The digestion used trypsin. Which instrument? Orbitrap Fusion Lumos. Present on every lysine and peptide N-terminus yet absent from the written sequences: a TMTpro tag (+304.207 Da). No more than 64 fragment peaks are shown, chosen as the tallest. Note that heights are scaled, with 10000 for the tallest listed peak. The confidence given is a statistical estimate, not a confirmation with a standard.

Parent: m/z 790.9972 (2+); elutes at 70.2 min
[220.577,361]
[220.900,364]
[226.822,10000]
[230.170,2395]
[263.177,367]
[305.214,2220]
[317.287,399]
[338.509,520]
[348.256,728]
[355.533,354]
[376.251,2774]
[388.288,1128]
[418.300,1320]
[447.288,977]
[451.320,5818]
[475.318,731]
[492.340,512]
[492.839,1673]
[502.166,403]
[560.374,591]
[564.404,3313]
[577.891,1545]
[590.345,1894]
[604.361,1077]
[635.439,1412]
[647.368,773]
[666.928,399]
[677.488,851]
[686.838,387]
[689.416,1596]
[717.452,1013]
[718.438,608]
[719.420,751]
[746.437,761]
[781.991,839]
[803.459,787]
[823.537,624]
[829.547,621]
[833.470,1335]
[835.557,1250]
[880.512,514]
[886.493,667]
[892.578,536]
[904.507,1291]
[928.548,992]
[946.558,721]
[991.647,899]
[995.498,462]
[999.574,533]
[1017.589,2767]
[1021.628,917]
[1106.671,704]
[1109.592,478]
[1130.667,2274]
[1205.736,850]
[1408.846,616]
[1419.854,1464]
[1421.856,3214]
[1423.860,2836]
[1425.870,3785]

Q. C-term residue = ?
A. K, that is, lysine.

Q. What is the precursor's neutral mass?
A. In daltons, 1579.980, from (m/z − 1.00728) × 2.

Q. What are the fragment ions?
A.
| m/z | ion |
|---|---|
| 305.214 | whole tag |
| 348.256 | a1 |
| 376.251 | b1 |
| 451.320 | y1 |
| 475.318 | b2 |
| 564.404 | y2 |
| 590.345 | b3 |
| 635.439 | y3 |
| 647.368 | b4 |
| 718.438 | a5 |
| 746.437 | b5 |
| 781.991 | precursor-H2O++ |
| 833.470 | b6 |
| 835.557 | y5 |
| 928.548 | b7-H2O |
| 946.558 | b7 |
| 991.647 | y7 |
| 999.574 | b8-H2O |
| 1017.589 | b8 |
| 1106.671 | y8 |
| 1130.667 | b9 |
| 1205.736 | y9 |

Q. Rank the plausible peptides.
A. AVDGVSIAIK - very high

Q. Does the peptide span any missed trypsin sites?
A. No.